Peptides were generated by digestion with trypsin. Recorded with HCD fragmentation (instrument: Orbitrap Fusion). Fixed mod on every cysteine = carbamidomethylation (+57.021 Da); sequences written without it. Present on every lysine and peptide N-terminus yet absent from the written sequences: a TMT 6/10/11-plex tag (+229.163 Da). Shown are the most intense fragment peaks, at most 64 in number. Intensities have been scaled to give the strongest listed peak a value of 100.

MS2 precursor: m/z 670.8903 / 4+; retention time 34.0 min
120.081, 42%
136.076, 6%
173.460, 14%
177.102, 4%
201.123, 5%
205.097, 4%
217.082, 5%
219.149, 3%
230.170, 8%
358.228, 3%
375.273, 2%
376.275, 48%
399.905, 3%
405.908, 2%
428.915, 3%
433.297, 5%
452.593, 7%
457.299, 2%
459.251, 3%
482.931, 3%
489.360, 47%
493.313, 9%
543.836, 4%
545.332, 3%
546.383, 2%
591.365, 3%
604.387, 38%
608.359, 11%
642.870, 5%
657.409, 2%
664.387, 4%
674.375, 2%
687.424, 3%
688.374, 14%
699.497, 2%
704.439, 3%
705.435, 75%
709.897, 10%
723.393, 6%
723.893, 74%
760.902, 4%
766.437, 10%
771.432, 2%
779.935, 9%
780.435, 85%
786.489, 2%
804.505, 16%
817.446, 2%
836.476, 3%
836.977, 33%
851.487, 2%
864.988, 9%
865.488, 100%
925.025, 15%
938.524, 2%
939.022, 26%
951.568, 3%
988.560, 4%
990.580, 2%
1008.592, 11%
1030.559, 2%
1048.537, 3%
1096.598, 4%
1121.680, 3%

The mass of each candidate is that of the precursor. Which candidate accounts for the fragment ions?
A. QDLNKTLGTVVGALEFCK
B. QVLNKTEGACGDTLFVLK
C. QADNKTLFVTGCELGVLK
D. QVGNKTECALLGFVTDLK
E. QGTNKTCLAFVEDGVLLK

D
Matches among the b and y ions: 2 for A, 7 for B, 4 for C, 21 for D and 4 for E.

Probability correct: 0.99
Ions assigned: imm(F) 120.081 | internal GF-CO 177.102 | internal VT 201.123 | internal GF 205.097 | internal TD 217.082 | cleaved tag 230.170 | b1+ 358.228 | y1+ 376.275 | b2+ 457.299 | y2+ 489.360 | b5++ 493.313 | b6++ 543.836 | y3+ 604.387 | b7++ 608.359 | y4-H2O+ 687.424 | b8++ 688.374 | y4+ 705.435 | b9++ 723.893 | b10-H2O++ 771.432 | b10++ 780.435 | y5-H2O+ 786.489 | y5+ 804.505 | b11++ 836.977 | b12++ 865.488 | b13++ 939.022 | y6+ 951.568 | b14++ 988.560 | y7-H2O+ 990.580 | y7+ 1008.592 | b15-NH3++ 1030.559 | b16++ 1096.598 | y8+ 1121.680